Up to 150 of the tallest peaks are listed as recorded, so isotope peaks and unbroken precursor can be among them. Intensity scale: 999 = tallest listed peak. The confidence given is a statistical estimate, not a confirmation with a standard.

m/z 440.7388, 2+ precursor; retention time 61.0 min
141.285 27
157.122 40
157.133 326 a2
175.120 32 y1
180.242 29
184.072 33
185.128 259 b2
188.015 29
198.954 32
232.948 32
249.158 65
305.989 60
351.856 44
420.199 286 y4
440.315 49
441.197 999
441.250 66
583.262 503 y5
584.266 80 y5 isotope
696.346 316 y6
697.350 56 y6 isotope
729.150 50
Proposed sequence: ALLYGGMR
Chance of being right: 0.99
Alternatives: none
Mods: none | Chemical formula: C39H65N11O10S | Monoisotopic mass: 879.4637 Da | Mass error: -0.7 ppm | Backbone bonds with an ion: 4 of 7 | Protein match: BTB/POZ domain-containing protein 9 (BTBD9, Q96Q07) | Position in protein: 63-70 | Taxon: Homo sapiens | Measured neutral mass: 879.463 Da | Residues whose order the peaks leave open: A1-L2, G5-M7

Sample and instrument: The sample analysed here came from Homo sapiens. For digestion, trypsin was used. Fragmentation was carried out by HCD.